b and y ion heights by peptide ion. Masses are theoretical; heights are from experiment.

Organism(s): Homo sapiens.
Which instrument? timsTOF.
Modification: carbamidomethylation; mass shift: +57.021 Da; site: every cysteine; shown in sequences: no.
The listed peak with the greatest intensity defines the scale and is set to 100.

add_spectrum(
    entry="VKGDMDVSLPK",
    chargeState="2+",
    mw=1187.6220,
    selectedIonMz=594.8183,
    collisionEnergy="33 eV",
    MZ=[244.166, 400.219, 444.282, 531.260, 543.350, 646.286, 658.377, 745.355, 789.417, 832.387, 904.444, 945.471, 961.466, 1042.524, 1089.561],
    rel_int=[55, 100, 57, 37, 59, 29, 46, 40, 24, 15, 24, 74, 75, 23, 18],
    label=["y2", "b4", "y4", "b5", "y5", "b6", "y6", "b7", "y7", "b8", "y8", "b9", "y9", "b10", "y10"]
)

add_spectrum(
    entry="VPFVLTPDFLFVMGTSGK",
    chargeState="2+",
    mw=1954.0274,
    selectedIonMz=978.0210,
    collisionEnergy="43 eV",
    MZ=[344.197, 392.214, 443.265, 449.235, 556.349, 657.397, 679.344, 826.413, 939.497, 1298.645, 1512.777],
    rel_int=[100, 18, 47, 50, 61, 35, 36, 28, 52, 44, 31],
    label=["b3", "y4", "b4", "y5", "b5", "b6", "y7", "y8", "y9", "y12", "y14"]
)

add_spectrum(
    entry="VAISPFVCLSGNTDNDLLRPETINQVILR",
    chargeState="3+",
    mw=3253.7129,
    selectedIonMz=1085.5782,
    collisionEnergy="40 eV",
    MZ=[371.229, 468.282, 591.846, 615.350, 669.896, 714.419, 742.457, 782.980, 874.449, 987.533, 1005.553, 1037.025, 1062.574, 1085.552, 1085.631, 1091.085, 1131.587, 1134.601, 1182.684, 1191.143, 1245.630, 1271.158, 1320.692, 1394.227, 1442.753, 1486.269, 1540.808, 1542.811],
    rel_int=[33, 31, 75, 49, 61, 44, 53, 100, 29, 45, 50, 41, 57, 74, 22, 27, 21, 38, 40, 37, 75, 62, 36, 21, 91, 41, 40, 29],
    label=["b4", "b5", "y10(2+)", "b6", "y11(2+)", "b7", "y6", "y13(2+)", "b8", "b9", "y17(2+)", "b19(2+)", "y18(2+)", "b20(2+)", "y9", "y19(2+)", "b11", "y20(2+)", "y10", "y21(2+)", "b12", "y22(2+)", "y23(2+)", "y24(2+)", "y25(2+)", "y26(2+)", "b28(2+)", "y27(2+)"]
)

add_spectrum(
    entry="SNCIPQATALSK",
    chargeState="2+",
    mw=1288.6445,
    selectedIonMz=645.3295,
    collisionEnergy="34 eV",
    MZ=[202.082, 347.229, 362.113, 418.266, 475.197, 519.314, 572.250, 590.351, 718.409, 815.462, 872.393, 928.546, 1088.577],
    rel_int=[25, 21, 38, 13, 15, 13, 9, 18, 11, 100, 12, 18, 9],
    label=["b2", "y3", "b3", "y4", "b4", "y5", "b5", "y6", "y7", "y8", "b8", "y9", "y10"]
)